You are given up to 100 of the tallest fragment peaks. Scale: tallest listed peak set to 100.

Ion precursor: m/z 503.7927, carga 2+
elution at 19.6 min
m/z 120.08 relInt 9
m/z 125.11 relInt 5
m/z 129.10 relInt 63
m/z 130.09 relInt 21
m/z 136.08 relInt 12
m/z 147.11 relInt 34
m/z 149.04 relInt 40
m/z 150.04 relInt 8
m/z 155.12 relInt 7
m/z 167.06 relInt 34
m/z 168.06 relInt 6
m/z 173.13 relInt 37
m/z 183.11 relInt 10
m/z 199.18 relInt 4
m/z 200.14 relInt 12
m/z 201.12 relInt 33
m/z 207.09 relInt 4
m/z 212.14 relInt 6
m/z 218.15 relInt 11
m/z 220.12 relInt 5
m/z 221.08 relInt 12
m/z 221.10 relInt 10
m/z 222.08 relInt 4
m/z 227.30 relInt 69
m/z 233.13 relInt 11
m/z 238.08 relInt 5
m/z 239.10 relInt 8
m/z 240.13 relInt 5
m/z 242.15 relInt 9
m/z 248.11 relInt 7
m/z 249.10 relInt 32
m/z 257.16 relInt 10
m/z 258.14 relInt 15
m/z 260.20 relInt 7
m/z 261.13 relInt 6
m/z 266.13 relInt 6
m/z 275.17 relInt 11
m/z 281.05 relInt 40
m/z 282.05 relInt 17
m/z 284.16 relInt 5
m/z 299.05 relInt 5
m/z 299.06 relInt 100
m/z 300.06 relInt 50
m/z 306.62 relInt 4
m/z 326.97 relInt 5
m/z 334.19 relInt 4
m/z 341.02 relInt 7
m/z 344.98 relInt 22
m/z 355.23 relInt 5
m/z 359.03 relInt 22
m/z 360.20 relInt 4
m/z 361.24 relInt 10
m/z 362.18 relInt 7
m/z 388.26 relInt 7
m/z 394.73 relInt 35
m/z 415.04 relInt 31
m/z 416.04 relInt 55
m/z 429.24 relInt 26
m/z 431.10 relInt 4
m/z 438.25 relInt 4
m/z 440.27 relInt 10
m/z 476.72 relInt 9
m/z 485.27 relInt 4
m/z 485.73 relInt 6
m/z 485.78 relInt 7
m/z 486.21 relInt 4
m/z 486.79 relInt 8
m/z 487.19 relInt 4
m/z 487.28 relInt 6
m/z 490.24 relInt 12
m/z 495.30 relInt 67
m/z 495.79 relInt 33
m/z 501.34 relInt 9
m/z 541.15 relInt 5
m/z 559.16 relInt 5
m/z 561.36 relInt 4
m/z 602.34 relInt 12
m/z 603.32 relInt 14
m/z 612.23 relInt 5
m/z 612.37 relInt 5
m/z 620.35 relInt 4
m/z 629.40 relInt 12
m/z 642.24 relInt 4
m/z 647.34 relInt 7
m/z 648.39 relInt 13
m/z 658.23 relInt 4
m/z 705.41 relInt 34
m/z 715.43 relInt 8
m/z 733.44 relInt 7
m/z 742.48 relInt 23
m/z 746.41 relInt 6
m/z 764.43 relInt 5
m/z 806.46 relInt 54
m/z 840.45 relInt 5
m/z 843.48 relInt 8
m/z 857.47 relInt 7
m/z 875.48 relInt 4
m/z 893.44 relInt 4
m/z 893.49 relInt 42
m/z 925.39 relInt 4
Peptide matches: {"LSTGSTVTIK": "99%"}
Mods: none
Molecular formula: C43H79N11O16
Theoretical neutral mass: 1005.5706 Da
Intensity explained: 27%
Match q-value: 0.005
Protein: Galectin-10 (CLC, Q05315)
Position in protein: 14-23
Observed mass: 1005.571 Da
Specificity: one end was not made by the enzyme
Residues the ladder does not order: T6-V7
Ion assignments:
147.11,y1 +K
260.20,y2 +I
361.24,y3 +T
561.36,y5 +TV
648.39,y6 +S
705.41,y7 +G
806.46,y8 +T
893.49,y9 +S
201.12,b2 +LS
129.10,y1-18
130.09,y1-17
394.73,y8-18^2+
875.48,y9-18
438.25,y9-18^2+
183.11,b2-18
284.16,b3-18
173.13,a2

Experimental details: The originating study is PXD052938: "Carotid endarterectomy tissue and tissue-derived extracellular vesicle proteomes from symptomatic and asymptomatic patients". The sample was sourced from Homo sapiens. Protease: trypsin. Acquisition details: instrument Orbitrap Exploris 480, fragmentation HCD.